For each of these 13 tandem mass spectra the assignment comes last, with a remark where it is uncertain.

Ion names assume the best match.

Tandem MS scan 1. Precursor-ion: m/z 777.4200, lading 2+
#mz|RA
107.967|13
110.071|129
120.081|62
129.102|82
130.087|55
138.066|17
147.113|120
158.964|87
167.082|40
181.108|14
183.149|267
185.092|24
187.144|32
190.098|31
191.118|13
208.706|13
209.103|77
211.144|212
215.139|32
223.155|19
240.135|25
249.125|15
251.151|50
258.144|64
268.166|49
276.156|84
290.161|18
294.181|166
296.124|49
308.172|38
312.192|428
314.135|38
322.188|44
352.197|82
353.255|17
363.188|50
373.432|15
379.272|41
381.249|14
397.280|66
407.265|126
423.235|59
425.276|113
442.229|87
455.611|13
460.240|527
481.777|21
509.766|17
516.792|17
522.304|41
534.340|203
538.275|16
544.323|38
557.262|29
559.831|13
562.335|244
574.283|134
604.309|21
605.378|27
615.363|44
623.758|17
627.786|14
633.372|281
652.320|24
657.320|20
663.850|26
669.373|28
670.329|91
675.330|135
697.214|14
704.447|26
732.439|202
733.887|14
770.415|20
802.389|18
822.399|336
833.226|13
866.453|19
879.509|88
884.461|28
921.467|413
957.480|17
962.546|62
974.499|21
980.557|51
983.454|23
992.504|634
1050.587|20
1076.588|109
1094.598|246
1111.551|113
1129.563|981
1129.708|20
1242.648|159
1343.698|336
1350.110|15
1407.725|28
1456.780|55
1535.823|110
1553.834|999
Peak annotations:
mz,ion
110.071,H immonium
120.081,F immonium
129.102,y1-H2O
130.087,y1-NH3
147.113,y1
167.082,internal-PS-H2O
181.108,internal-HA-CO
183.149,a2
185.092,internal-PS
187.144,internal-IT-CO
209.103,internal-HA
211.144,b2
215.139,internal-IT
223.155,internal-LH-CO
249.125,internal-FT
251.151,internal-LH
258.144,y2-H2O
276.156,y2
294.181,b3-H2O
296.124,internal-PSE-H2O
308.172,internal-HAV
312.192,b3
314.135,internal-PSE
322.188,internal-LHA
352.197,internal-TLH
363.188,y3
397.280,a4
407.265,b4-H2O
423.235,internal-TLHA
425.276,b4
442.229,y4-H2O
460.240,y4
481.777,b9-H2O++
534.340,a5
544.323,b5-H2O
557.262,y5-NH3
562.335,b5
574.283,y5
605.378,a6
615.363,b6-H2O
633.372,b6
657.320,y6-H2O
675.330,y6
704.447,a7
732.439,b7
822.399,y7
879.509,b8
921.467,y8
962.546,b9-H2O
974.499,y9-H2O
980.557,b9
992.504,y9
1076.588,b10-H2O
1094.598,b10
1111.551,y10-H2O
1129.563,y10
1242.648,y11
1343.698,y12
1407.725,b13
1456.780,y13
1553.834,parent
Candidates:
1. PITLHAVFTNPSEK 99%

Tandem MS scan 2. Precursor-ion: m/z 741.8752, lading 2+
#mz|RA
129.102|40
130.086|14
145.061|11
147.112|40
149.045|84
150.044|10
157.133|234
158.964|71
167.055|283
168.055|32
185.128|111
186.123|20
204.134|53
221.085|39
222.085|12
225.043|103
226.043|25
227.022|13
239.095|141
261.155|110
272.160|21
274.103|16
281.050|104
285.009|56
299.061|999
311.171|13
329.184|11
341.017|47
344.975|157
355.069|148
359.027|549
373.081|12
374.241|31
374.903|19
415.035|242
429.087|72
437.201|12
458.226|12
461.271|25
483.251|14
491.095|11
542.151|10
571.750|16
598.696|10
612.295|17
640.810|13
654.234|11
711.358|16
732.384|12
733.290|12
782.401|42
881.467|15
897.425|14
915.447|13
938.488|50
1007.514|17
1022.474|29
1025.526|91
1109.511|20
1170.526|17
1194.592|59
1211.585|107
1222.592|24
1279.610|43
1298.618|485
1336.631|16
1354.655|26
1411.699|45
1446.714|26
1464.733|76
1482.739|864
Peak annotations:
mz,ion
129.102,y1-H2O
130.086,y1-NH3
147.112,y1
157.133,a2
185.128,b2
186.123,y2-H2O
204.134,y2
261.155,y3
272.160,b3
274.103,internal-SGE
311.171,b4-H2O
329.184,b4
374.241,y4
458.226,b5
461.271,y5
612.295,y6
640.810,y14-H2O++
711.358,y7
782.401,y8
881.467,y9
938.488,y10
1007.514,y11-H2O
1022.474,b11
1025.526,y11
1109.511,b12
1194.592,a13
1211.585,y13
1222.592,b13
1279.610,b14
1298.618,y14
1336.631,b15
1411.699,y15
1482.739,parent
Candidates:
1. AISGESGVAVESIGGK with a sodium ion in place of a proton (+21.982 Da); the site is not settled 90%

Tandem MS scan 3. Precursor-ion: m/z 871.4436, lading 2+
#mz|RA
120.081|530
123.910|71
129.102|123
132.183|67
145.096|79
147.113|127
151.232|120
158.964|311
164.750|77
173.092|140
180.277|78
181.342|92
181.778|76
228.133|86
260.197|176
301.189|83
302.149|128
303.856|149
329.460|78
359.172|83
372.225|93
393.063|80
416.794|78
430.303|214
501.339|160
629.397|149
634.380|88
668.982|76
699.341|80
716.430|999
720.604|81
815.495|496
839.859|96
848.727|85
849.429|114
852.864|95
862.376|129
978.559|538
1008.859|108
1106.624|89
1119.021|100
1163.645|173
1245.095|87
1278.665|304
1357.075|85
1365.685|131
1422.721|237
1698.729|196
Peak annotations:
mz,ion
120.081,F immonium
129.102,y1-H2O
145.096,a2
147.113,y1
173.092,b2
260.197,y2
302.149,b3-H2O
359.172,b4-H2O
430.303,y4
501.339,y5
629.397,y7
716.430,y8
815.495,y9
978.559,y10
1106.624,y11
1163.645,y12
1278.665,y13
1365.685,y14
1422.721,y15
Candidates:
1. ATFGSN[Deamidated]GQYVSGAAGIIK 99%

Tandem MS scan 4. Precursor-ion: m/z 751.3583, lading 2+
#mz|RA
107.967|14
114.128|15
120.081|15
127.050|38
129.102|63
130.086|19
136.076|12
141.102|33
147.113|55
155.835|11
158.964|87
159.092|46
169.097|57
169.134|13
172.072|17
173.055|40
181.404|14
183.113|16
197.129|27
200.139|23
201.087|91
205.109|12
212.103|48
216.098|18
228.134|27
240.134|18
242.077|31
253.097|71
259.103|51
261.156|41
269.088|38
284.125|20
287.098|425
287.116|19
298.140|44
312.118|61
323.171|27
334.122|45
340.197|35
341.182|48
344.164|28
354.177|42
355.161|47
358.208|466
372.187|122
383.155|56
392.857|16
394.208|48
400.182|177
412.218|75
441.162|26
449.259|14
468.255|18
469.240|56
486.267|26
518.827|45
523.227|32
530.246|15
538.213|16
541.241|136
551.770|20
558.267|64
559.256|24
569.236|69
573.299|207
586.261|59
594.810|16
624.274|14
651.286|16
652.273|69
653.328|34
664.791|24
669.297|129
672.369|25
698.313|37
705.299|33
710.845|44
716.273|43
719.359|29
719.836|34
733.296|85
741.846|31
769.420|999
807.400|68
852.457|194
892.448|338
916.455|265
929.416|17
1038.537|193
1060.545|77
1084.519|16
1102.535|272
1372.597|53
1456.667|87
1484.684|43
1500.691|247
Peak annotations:
mz,ion
129.102,y1-H2O
130.086,y1-NH3
147.113,y1
159.092,W immonium
169.134,internal-PV-CO
172.072,internal-GN
173.055,b2
197.129,internal-PV
200.139,internal-NL-CO
212.103,internal-PN
216.098,internal-SQ
228.134,internal-NL
259.103,a3
261.156,y2
269.088,b3-H2O
287.098,b3
334.122,internal-WM[Oxidation]
340.197,y3-H2O
341.182,y3-NH3
344.164,internal-M[Oxidation]PV
358.208,y3
372.187,a4
383.155,b4-NH3
400.182,b4
412.218,internal-PVSQ
468.255,y4-H2O
469.240,y4-NH3
486.267,y4
530.246,internal-WM[Oxidation]PV
551.770,y9++
558.267,a5
569.236,b5-NH3
573.299,y5
586.261,b5
669.297,b6-CH4SO
672.369,y6
705.299,a6
716.273,b6-NH3
719.359,parent-CH4SO++
733.296,b6
769.420,y7
852.457,y8-CH4SO
916.455,y8
929.416,b8
1038.537,y9-CH4SO
1084.519,y9-H2O
1102.535,y9
Candidates:
1. N[Deamidated]GNLWM[Oxidation]PVSQPNK 85%
2. NGN[Deamidated]LWM[Oxidation]PVSQPNK 10%

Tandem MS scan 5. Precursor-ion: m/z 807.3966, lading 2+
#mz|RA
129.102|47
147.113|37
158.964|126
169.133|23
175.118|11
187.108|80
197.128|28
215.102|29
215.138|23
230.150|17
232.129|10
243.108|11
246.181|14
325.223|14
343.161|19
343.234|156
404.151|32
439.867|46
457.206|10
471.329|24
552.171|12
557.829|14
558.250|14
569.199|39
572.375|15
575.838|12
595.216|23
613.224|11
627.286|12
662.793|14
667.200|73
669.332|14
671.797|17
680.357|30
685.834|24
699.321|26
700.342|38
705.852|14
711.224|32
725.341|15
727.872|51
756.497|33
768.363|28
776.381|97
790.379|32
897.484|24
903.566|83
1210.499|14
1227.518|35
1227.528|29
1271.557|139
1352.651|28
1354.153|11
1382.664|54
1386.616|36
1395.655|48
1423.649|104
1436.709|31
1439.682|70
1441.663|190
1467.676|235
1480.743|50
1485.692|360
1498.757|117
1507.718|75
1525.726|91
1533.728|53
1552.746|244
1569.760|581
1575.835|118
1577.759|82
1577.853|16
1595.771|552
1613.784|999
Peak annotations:
mz,ion
129.102,y1-H2O
147.113,y1
187.108,a2
215.102,b2
246.181,y2
325.223,y3-H2O
343.161,b3
343.234,y3
457.206,b4
471.329,y4
558.250,b5
572.375,y5
700.342,y12++
711.224,b6
725.341,b13-H2O++
756.497,y7
903.566,y8
1271.557,b11
1382.664,y12-NH3
1439.682,a13
1467.676,b13
1480.743,y13-H2O
1498.757,y13
1613.784,parent
Candidates:
1. DVQNTDFALTKPVK + a calcium ion in place of two protons (+37.947 Da) (site open) 90%

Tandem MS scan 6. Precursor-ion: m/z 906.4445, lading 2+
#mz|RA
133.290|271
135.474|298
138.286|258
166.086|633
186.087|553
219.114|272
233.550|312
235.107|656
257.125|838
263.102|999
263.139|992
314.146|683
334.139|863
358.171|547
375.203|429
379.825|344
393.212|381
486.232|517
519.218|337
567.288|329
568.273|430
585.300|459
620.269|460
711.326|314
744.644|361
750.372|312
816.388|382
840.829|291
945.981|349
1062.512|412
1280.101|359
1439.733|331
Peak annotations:
mz,ion
166.086,y1
235.107,a2
257.125,internal-AGQ
263.102,b2
314.146,internal-GQQ
334.139,b3
358.171,internal-AGQT
375.203,y3-H2O
393.212,y3
519.218,b5
620.269,b6
750.372,y7
816.388,b8-H2O
1062.512,b10
Candidates:
1. DFAGQTLTEVTAGQQVF 90%

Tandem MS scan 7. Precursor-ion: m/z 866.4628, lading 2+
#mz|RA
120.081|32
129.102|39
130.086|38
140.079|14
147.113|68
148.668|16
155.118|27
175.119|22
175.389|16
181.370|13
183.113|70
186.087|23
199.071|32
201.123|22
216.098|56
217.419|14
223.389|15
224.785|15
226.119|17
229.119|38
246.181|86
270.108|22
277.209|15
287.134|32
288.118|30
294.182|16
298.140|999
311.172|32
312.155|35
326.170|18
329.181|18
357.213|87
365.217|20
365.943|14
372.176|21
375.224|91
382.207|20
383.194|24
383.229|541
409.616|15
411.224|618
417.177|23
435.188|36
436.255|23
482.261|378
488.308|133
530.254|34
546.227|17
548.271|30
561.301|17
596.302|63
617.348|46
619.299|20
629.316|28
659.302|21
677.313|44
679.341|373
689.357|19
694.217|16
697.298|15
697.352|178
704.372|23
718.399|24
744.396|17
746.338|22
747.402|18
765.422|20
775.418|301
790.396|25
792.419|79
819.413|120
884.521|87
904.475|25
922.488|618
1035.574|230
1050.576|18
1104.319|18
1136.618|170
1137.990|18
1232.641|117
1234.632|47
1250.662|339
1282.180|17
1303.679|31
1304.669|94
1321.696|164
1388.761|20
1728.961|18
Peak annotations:
mz,ion
120.081,F immonium
129.102,y1-H2O
130.086,y1-NH3
147.113,y1
155.118,a2
183.113,b2
186.087,internal-AN
201.123,internal-DL-CO
216.098,internal-NT
229.119,internal-DL
246.181,y2
270.108,internal-GTE-H2O
287.134,internal-ANT
288.118,internal-GTE
298.140,b3
311.172,internal-NTI-H2O
329.181,internal-NTI
357.213,y3-H2O
372.176,internal-EIE
375.224,y3
383.229,a4
411.224,b4
435.188,internal-FGTE
482.261,b5
488.308,y4
596.302,b6
617.348,y5
679.341,b7-H2O
697.352,b7
718.399,y6
775.418,y7
792.419,b8-H2O
904.475,y8-H2O
922.488,y8
1035.574,y9
1136.618,y10
1232.641,y11-H2O
1250.662,y11
1303.679,y12-H2O
1304.669,y12-NH3
1321.696,y12
Candidates:
1. [Delta:H(2)C(2)]-VGDLANTIFGTEIEVK 90%

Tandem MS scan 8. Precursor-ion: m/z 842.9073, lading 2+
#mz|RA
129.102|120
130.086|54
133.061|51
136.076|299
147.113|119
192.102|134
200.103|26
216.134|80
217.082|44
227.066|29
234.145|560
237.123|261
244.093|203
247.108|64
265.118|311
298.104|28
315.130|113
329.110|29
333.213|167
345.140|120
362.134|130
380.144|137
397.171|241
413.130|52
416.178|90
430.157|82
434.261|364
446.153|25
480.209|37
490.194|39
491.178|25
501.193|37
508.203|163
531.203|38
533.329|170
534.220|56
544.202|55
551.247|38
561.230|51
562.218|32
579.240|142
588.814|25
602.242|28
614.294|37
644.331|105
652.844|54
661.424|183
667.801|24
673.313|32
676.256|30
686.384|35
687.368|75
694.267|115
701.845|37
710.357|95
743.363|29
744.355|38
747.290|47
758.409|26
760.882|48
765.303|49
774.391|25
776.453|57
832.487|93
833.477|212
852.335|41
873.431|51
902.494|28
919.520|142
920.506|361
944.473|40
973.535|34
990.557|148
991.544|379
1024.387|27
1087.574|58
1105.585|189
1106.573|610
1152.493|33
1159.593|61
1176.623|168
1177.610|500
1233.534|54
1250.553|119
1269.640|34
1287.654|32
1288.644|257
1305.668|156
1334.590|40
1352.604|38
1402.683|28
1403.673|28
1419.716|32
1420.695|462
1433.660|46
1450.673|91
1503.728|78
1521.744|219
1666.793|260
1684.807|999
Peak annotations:
mz,ion
129.102,y1-H2O
130.086,y1-NH3
136.076,Y immonium
147.113,y1
200.103,internal-QA
216.134,y2-H2O
217.082,internal-TD
234.145,y2
237.123,a2
244.093,internal-DQ
247.108,b2-H2O
265.118,b2
315.130,internal-DQA
333.213,y3
345.140,internal-TDQ
362.134,b3-H2O
380.144,b3
416.178,internal-TDQA
430.157,internal-DQAD
434.261,y4
480.209,a4
490.194,b4-H2O
491.178,b4-NH3
508.203,b4
533.329,y5
551.247,a5
561.230,b5-H2O
562.218,b5-NH3
579.240,b5
644.331,y13-H2O++
661.424,y6
667.801,b13-H2O++
676.256,b6-H2O
694.267,b6
701.845,y14-H2O++
747.290,b7-H2O
765.303,b7
776.453,y7
833.477,y8
852.335,b8
902.494,y9-H2O
920.506,y9
973.535,y10-H2O
991.544,y10
1024.387,b10
1106.573,y11
1152.493,b11
1159.593,y12-H2O
1177.610,y12
1233.534,b12-H2O
1287.654,y13-H2O
1288.644,y13-NH3
1305.668,y13
1334.590,b13-H2O
1352.604,b13
1402.683,y14-H2O
1403.673,y14-NH3
1420.695,y14
1433.660,b14-H2O
1503.728,y15-H2O
1521.744,y15
1684.807,parent
Candidates:
1. YTDQADASGN[Deamidated]KVTVSK 99%

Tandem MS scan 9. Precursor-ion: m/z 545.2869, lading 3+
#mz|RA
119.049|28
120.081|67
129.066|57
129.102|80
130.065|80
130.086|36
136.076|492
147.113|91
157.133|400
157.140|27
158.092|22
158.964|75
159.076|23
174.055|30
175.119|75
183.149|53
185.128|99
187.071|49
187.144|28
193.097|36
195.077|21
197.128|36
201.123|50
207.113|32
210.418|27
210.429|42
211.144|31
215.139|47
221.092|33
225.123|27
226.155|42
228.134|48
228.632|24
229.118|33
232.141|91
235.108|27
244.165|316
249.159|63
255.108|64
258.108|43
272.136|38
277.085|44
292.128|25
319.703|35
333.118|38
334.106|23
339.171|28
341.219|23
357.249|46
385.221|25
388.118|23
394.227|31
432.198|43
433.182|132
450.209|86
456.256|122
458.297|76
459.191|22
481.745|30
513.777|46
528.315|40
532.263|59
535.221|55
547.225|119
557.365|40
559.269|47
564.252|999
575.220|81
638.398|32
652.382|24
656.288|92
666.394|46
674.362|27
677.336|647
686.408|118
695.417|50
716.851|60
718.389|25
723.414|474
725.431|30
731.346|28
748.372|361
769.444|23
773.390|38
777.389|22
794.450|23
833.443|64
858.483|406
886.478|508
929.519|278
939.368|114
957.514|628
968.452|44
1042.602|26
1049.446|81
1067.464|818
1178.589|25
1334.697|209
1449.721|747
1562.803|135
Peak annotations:
mz,ion
136.076,Y immonium
157.133,a2
158.092,y1-NH3
175.119,y1
183.149,internal-PL-CO
185.128,b2
193.097,internal-GY-CO
201.123,internal-LD-CO
207.113,internal-YA-CO
211.144,internal-PL
221.092,internal-GY
228.134,internal-IN
228.632,b4++
229.118,internal-LD
232.141,y2
235.108,internal-YA
272.136,internal-DR
292.128,internal-GYA
333.118,internal-NW[Dioxidation]
339.171,y5++
385.221,internal-LDR
432.198,y3-H2O
433.182,y3-NH3
450.209,y3
456.256,b4
547.225,y4-NH3
564.252,y4
638.398,a6
666.394,b6
677.336,y5
695.417,a7
716.851,y12-NH3++
723.414,b7
731.346,y6-NH3
748.372,y6
773.390,y13-NH3++
858.483,a8
886.478,b8
929.519,a9
957.514,b9
968.452,y8
1178.589,y10
1334.697,y11
1449.721,y12
1562.803,y13
Candidates:
1. ALDRPLGYAINW[Dioxidation]GR 90%

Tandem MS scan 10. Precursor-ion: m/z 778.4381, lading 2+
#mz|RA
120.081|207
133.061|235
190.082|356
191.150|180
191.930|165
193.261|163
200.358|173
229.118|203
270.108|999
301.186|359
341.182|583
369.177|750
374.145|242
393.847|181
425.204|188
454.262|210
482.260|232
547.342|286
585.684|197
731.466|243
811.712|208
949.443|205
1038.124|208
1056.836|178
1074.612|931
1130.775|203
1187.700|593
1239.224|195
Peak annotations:
mz,ion
270.108,b3
341.182,a4
369.177,b4
454.262,a5
482.260,b5
547.342,y5
731.466,y7
1074.612,y10
1187.700,y11
Candidates:
1. PGDVISQQLASLLSK 90%

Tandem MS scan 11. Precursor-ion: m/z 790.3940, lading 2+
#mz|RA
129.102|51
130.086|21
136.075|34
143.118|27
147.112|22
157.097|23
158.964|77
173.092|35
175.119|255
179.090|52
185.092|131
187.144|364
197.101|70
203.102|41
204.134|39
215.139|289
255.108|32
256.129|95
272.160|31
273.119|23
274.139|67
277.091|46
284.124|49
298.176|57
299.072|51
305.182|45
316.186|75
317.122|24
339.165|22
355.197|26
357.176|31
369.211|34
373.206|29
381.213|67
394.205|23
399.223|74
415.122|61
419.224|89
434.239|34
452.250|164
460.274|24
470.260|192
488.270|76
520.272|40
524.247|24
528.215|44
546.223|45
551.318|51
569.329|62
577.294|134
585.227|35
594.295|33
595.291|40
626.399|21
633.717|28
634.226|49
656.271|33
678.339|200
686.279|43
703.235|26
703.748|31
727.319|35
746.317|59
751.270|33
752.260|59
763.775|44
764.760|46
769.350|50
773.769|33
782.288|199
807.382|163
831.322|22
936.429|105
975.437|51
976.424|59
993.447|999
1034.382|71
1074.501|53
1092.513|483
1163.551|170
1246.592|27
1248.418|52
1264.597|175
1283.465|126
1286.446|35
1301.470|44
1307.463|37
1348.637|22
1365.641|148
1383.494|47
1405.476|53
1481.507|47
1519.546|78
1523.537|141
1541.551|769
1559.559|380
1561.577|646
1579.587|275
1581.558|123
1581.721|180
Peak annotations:
mz,ion
129.102,y1-H2O
130.086,y1-NH3
147.112,y1
157.097,internal-VG
173.092,internal-TA
185.092,internal-TT-H2O
187.144,a2
203.102,internal-TT
204.134,y2
215.139,b2
255.108,internal-GTN-H2O
256.129,internal-TTA-H2O
272.160,internal-TAV
273.119,internal-GTN
274.139,internal-TTA
298.176,b3-H2O
305.182,y3
316.186,b3
357.176,internal-AVGE
373.206,internal-TTAV
399.223,b4-H2O
419.224,y4
460.274,a5
470.260,b5-H2O
488.270,b5
520.272,y5
569.329,b6-H2O
577.294,y6
678.339,y7
807.382,y8
936.429,y9
975.437,y10-H2O
976.424,y10-NH3
993.447,y10
1074.501,y11-H2O
1092.513,y11
1163.551,y12
1246.592,y13-H2O
1264.597,y13
1365.641,y14
Candidates:
1. TLTTAVGEETGTNTGK 99%

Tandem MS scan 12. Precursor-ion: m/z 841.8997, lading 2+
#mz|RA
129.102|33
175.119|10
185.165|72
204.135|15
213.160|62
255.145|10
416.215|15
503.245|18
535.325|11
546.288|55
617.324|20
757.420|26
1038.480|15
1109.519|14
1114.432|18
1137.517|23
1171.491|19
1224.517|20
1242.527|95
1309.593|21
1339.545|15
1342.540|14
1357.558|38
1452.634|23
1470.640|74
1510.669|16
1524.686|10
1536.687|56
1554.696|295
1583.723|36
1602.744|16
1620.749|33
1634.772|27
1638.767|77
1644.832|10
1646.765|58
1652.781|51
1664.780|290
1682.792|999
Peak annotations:
mz,ion
129.102,y1-H2O
185.165,a2
204.135,y2
213.160,b2
546.288,y6
617.324,y7
1109.519,a12
1137.517,b12
1171.491,y13
1224.517,y14-H2O
1242.527,y14
1339.545,y15-H2O
1357.558,y15
1452.634,y16-H2O
1470.640,y16
1536.687,b17
1583.723,y17
1682.792,parent
Candidates:
1. VILDASSEGGVAPGTSGK + a calcium ion in place of two protons (+37.947 Da) (site open) 90%

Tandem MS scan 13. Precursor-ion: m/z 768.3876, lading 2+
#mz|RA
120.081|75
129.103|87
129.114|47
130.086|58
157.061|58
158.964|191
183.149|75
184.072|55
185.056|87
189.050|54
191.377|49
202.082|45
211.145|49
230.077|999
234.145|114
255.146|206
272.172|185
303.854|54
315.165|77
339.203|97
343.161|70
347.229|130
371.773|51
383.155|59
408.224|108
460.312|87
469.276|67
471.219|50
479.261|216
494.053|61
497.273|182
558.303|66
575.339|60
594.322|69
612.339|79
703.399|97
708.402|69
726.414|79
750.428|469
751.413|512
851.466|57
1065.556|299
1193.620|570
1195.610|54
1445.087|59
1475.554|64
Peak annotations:
mz,ion
120.081,F immonium
129.103,y1-H2O
130.086,y1-NH3
202.082,a2
230.077,b2
234.145,y2
315.165,a3
343.161,b3
347.229,y3
383.155,b4-NH3
460.312,y4
471.219,b5
575.339,y5
703.399,y6
1065.556,y9
1193.620,y11
Candidates:
1. NN[Deamidated]IGASQFQDILSK 70%
2. N[Deamidated]NIGASQFQDILSK 25%

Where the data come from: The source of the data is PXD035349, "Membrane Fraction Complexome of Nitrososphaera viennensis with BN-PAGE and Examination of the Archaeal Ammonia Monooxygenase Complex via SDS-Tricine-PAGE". The sample was sourced from Nitrososphaera viennensis EN76. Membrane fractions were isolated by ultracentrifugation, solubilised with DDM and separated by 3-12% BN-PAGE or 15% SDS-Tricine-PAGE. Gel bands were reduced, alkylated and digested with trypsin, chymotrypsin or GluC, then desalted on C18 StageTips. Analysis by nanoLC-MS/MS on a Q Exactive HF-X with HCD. Protein digestion was performed with trypsin. These are deconvoluted peaks, so an ion of higher charge, the precursor included, can appear at its 1+ m/z.